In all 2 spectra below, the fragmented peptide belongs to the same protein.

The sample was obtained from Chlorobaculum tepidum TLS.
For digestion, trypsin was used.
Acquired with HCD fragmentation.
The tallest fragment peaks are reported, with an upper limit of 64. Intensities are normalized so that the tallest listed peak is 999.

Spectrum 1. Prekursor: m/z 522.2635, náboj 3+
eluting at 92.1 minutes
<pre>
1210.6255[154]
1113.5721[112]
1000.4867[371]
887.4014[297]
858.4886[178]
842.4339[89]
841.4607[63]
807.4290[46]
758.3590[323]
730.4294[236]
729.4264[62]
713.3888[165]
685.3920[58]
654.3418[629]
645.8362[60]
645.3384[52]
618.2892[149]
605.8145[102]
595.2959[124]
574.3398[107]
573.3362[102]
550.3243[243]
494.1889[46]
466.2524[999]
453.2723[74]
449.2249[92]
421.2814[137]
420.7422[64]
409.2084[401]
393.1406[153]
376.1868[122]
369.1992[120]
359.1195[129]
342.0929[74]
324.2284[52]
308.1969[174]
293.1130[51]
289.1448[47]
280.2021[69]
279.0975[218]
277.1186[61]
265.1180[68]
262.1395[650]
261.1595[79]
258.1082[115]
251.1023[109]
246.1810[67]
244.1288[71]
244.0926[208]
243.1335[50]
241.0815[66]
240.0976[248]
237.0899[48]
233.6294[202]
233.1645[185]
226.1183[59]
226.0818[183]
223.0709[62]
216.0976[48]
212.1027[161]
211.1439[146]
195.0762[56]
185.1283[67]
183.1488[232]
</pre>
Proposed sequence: EQPPILEYEPGHR
Probability correct: 99%
Peaks accounted for:
369.1992	y3 +GHR
466.2524	y4 +P
233.6294	y4(2+)
595.2959	y5 +E
758.3590	y6 +Y
887.4014	y7 +E
1000.4867	y8 +L
1113.5721	y9 +I
1210.6255	y10 +P
605.8145	y10(2+)
654.3418	y11(2+) +P
258.1082	b2 +EQ
807.4290	b7
449.2249	y4-17
289.1448	y5-18(2+)
645.3384	y11-18(2+)
240.0976	b2-18
241.0815	b2-17
183.1488	int(PI-28)
211.1439	int(PI)
226.1183	int(QP)
243.1335	int(LE)
265.1180	int(EY-28)
293.1130	int(EY)
308.1969	int(PPI)
324.2284	int(PIL)
421.2814	int(PPIL)
453.2723	int(PILE)
550.3243	int(PPILE)
713.3888	int(PPILEY)
645.8362	y11-18(2+) isotope

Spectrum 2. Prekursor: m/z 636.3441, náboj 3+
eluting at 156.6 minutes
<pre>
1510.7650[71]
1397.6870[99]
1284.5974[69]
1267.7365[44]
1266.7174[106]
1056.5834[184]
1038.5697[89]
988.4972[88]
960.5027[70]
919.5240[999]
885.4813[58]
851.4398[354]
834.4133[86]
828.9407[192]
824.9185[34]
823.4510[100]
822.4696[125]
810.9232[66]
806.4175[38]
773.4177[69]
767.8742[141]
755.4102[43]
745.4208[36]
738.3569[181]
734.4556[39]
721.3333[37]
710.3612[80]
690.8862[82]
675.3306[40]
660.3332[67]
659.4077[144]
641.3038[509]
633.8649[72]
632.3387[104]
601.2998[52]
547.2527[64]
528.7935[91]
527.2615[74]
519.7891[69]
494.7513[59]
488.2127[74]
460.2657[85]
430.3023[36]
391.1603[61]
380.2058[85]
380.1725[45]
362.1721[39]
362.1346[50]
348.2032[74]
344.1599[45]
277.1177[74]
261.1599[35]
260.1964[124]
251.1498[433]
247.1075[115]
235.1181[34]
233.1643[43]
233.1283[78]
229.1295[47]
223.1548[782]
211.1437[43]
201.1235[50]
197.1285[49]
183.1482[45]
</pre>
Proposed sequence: HIFENPLHPYTQGLLK
Probability correct: 99%
Peaks accounted for:
260.1964	y2 +LK
430.3023	y4 +GL
659.4077	y6 +TQ
822.4696	y7 +Y
919.5240	y8 +P
460.2657	y8(2+)
1056.5834	y9 +H
528.7935	y9(2+)
1266.7174	y11 +PL
633.8649	y11(2+)
690.8862	y12(2+) +N
755.4102	y13(2+) +E
828.9407	y14(2+) +F
885.4813	y15(2+) +I
251.1498	b2 +HI
527.2615	b4 +FE
641.3038	b5 +N
738.3569	b6 +P
851.4398	b7 +L
988.4972	b8 +H
494.7513	b8(2+)
675.3306	b11(2+) +PYT
767.8742	b13(2+) +QG
1038.5697	y9-18
519.7891	y9-18(2+)
380.2058	b3-18
721.3333	b6-17
834.4133	b7-17
223.1548	a2
710.3612	a6
960.5027	a8
183.1482	int(PL-28)
211.1437	int(PL)
233.1643	int(IF-28)
235.1181	int(HP)
261.1599	int(IF)
277.1177	int(FE)
344.1599	int(PYT-18)
348.2032	int(PLH)
362.1721	int(PYT)
391.1603	int(FEN)
488.2127	int(FENP)
547.2527	int(PYTQG)
660.3332	int(PYTQGL)

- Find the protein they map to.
  Peptide ABC transporter, ATP-binding protein (CT0655, Q8KEN2).

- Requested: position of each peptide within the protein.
  HIFENPLHPYTQGLLK (242-257), EQPPILEYEPGHR (302-314).

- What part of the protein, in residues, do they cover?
  They account for 29 of the protein's 321 residues (9%).